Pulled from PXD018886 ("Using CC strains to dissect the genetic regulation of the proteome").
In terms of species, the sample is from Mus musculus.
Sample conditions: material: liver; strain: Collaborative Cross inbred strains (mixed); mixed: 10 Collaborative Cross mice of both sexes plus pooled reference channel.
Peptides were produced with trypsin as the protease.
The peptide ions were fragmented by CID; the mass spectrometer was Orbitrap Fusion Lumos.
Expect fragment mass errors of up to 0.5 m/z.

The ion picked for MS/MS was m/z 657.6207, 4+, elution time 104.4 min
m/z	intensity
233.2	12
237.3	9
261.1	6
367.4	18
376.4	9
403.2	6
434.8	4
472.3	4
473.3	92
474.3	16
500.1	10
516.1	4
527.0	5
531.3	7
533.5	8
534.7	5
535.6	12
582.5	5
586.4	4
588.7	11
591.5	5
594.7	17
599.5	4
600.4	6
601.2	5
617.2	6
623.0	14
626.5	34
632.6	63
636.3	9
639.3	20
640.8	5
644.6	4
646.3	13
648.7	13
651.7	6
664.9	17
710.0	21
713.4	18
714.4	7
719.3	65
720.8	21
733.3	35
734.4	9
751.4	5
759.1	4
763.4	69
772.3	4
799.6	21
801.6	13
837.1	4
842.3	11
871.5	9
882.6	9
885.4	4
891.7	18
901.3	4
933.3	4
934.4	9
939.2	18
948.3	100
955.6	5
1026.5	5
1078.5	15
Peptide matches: {"(+229.16)-ALLADIEAHYRDPSLPYPK(+229.16)": "99%"}
Modifications: a TMT 6/10/11-plex tag on the N-terminus and a TMT 6/10/11-plex tag on K19
Error: +0.5 ppm
Backbone bonds with an ion: 11 of 18
Protein match: WASH complex subunit 5 (Washc5, Q8C2E7)
Location: 986-1004
Order not shown by the fragments: A1-D5, I6-E7, Y10-D12
Ion assignments: 237.3 y(2)++; 367.4 y(4)++; 376.4 y(1); 473.3 y(2); 474.3 y(2) 13C; 533.5 b(12)+++; 582.5 b(9)++; 594.7 b(14)+++; 632.6 b(15)+++; 636.3 y(3); 639.3 y(14)+++; 664.9 b(16)+++; 713.4 b(5); 714.4 b(5) 13C; 719.3 b(17)+++; 733.3 y(4); 734.4 y(4) 13C; 799.6 b(12)++; 801.6 y(11)++; 837.1 y(12)++; 882.6 b(14)-H2O++; 891.7 b(14)++; 933.3 y(6); 939.2 b(15)-H2O++; 948.3 b(15)++; 955.6 b(7); 1026.5 b(8); 1078.5 b(17)++